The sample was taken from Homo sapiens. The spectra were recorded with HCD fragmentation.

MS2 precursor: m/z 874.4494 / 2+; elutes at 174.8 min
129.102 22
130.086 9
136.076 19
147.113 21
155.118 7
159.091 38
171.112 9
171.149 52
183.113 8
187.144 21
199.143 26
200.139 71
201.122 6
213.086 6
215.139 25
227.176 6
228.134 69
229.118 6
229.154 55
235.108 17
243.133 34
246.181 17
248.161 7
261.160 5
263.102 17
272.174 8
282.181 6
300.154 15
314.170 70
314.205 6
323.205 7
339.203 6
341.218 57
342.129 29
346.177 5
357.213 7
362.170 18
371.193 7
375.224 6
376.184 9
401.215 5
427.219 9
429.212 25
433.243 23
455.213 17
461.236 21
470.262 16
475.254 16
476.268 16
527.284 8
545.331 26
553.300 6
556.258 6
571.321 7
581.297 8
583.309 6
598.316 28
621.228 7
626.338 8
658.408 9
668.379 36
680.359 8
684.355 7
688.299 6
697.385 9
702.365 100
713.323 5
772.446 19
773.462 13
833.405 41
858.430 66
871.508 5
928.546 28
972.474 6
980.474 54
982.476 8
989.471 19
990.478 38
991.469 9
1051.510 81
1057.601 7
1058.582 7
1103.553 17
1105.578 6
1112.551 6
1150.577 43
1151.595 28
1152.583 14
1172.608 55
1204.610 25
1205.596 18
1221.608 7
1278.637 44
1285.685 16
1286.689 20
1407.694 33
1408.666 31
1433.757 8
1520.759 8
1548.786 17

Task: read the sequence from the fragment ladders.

The precursor is at m/z 874.4494, its charge is 2+, and its neutral mass is 1746.884 Da.

With water plus a proton (19.018) as the starting point, the y ladder from the C-terminus reads:
y1 147.113: +128.095 = K
y2 248.161: +101.048 = T
y4 476.268: +228.107 = possibly D + L/I, or E + V, or M + P
y6 702.365: +226.097 = possibly E + P
y7 833.405: +131.040 = M
y8 980.474: +147.069 = F
y9 1051.510: +71.036 = A
y10 1150.577: +99.067 = V
y11 1221.608: +71.031 = A
y12 1278.637: +57.029 = G
y13 1407.694: +129.057 = E
y14 1520.759: +113.065 = L/I
From the end of the y ladder to the whole peptide (MH+): 227.13 = possibly A + R, or L/I + N, or Q + V

In the b series, reading runs from the N-terminus and begins at a proton (1.007):
b2 228.134: +227.127 = possibly A + R, or L/I + N, or Q + V
b3 341.218: +113.084 = L/I
b4 470.262: +129.044 = E
b5 527.284: +57.022 = G
b6 598.316: +71.032 = A
b7 697.385: +99.069 = V

Sequence with mass gaps: <227.127>LEGAVAFM<226.097><228.107>TK. L = Leu or Ile.

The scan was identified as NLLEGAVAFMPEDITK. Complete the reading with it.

227.127 Da is NL, whose residues add up to 227.127.
226.097 Da is PE, whose residues add up to 226.095.
228.107 Da is DI, whose residues add up to 228.111.
Its calculated mass is 1746.886 Da, and the precursor gives 1746.884.

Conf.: very high
Fragment matches: y1 147.113, y2 248.161, y4 476.268, y6 702.365, y7 833.405, y8 980.474, y9 1051.510, y10 1150.577, y11 1221.608, y12 1278.637, y13 1407.694, y14 1520.759, b2 228.134, b3 341.218, b4 470.262, b5 527.284, b6 598.316, b7 697.385, y1-H2O 129.102, y1-NH3 130.086, y6-H2O 684.355, b3-H2O 323.205, b6-NH3 581.297, b7-NH3 680.359, a2 200.139, int(LEG) 300.154, int(PED) 342.129, int(LEGA) 371.193, int(PEDI) 455.213, int(PEDIT) 556.258
Probable co-eluting peptide: LEWLTLMPNASNLDK (2+, m/z 872.95): b2 243.133, y3 375.224, b3 429.212, y8 858.430, y9 989.471